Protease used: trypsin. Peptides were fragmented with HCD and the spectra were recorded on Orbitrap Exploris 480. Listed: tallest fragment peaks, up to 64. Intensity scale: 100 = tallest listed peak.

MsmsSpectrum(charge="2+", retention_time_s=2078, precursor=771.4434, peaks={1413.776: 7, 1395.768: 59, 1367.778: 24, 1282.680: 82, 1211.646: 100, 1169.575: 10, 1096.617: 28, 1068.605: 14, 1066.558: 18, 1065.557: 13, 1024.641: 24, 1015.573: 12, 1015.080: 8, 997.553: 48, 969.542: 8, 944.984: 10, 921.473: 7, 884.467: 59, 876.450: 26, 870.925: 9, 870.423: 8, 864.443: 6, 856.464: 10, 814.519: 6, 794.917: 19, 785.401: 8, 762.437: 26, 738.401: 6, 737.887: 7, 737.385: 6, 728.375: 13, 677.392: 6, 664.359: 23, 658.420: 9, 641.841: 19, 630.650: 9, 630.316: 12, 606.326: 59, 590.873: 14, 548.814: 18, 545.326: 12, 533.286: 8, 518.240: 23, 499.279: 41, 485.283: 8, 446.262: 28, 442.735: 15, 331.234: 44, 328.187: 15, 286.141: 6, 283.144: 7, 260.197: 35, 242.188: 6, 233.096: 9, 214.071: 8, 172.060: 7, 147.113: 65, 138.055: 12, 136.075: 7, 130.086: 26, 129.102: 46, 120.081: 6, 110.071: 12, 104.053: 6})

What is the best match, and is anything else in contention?
MTERPIGVLVDALK
Reliability: 99%

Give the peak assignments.
y1 = 147.113, y2 = 260.197, y3 = 331.234, y4 = 446.262, y5 = 545.326, y6 = 658.420, y10 = 1024.641, y11²⁺ = 590.873, b2 = 233.096, b4 = 518.240, b6 = 728.375, b7 = 785.401, b8 = 884.467, b8²⁺ = 442.735, b9 = 997.553, b9²⁺ = 499.279, b10 = 1096.617, b10²⁺ = 548.814, b11 = 1211.646, b11²⁺ = 606.326, b12 = 1282.680, b12²⁺ = 641.841, b13 = 1395.768, y1-H2O = 129.102, y1-NH3 = 130.086, y2-H2O = 242.188, a13 = 1367.778, prec-H2O²⁺ = 762.437, internal-VDA = 286.141, internal-LVD = 328.187, imm. M = 104.053

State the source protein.
3-phosphoshikimate 1-carboxyvinyltransferase (aroA, F0RDQ4, Cellulophaga lytica), residues 96 to 109.

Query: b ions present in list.
b2, b4, b6, b7, b8, b9, b10, b11, b12 and b13.

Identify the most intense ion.
The peak at m/z 1211.646 comes from b11, that is, the first 11 residues (MTERPIGVLVD), charge 1+.

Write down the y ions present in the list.
y1, y2, y3, y4, y5, y6, y10 and y11.